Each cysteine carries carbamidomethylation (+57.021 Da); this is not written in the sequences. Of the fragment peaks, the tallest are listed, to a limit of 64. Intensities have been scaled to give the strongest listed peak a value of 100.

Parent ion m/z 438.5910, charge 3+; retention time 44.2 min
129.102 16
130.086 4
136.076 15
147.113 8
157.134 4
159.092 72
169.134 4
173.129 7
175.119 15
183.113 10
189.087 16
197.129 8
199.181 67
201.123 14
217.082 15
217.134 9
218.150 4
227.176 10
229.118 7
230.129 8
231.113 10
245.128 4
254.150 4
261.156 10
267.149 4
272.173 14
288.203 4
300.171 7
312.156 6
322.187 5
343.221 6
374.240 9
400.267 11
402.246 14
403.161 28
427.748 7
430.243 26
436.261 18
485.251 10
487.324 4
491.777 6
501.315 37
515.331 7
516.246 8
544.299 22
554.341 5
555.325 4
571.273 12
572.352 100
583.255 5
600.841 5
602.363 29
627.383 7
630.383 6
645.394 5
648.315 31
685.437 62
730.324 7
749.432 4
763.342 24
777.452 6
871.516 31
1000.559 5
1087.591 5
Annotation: 159.09 -> imm W | 173.13 -> internal IS-28 | 175.12 -> y1 | 183.11 -> internal IS-18 | 189.09 -> internal SE-28 | 199.18 -> a2 | 201.12 -> internal IS | 217.08 -> internal SE | 227.18 -> b2 | 272.17 -> y2 | 300.17 -> internal WL | 343.22 -> y6^2+ | 400.27 -> y3 | 403.16 -> internal SEW | 427.75 -> y7-17^2+ | 436.26 -> y7^2+ | 491.78 -> y8-18^2+ | 501.32 -> y4 | 516.25 -> internal ISEW | 544.30 -> y9^2+ | 554.34 -> y5-18 | 555.33 -> y5-17 | 572.35 -> y5 | 600.84 -> y10^2+ | 685.44 -> y6 | 871.52 -> y7 | 1000.56 -> y8 | 1087.59 -> y9
Top hit: IISEWLATKPR
ID confidence: 99%
Monoisotopic mass: 1312.7503 Da
Intensity explained: 64%
Bond coverage: 10 of 10
Likely also present: QFSLNLR, 2+, precursor 439.25. Ions: 288.20 -> y2 | 402.25 -> y3 | 515.33 -> y4 | 602.36 -> y5 | 749.43 -> y6

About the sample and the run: The study covers Sulfurospirillum multivorans and Sulfurospirillum cavolei NBRC 109482. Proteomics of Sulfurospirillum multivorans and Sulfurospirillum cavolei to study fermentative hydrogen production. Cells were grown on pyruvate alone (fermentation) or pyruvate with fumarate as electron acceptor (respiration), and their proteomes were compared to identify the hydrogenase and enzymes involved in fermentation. Conditions of this sample: material: cells; extract: crude extract, short SDS gel cleanup. The peptides come from proteins digested with trypsin. The instrument in this experiment was Orbitrap Fusion; ions were fragmented by HCD.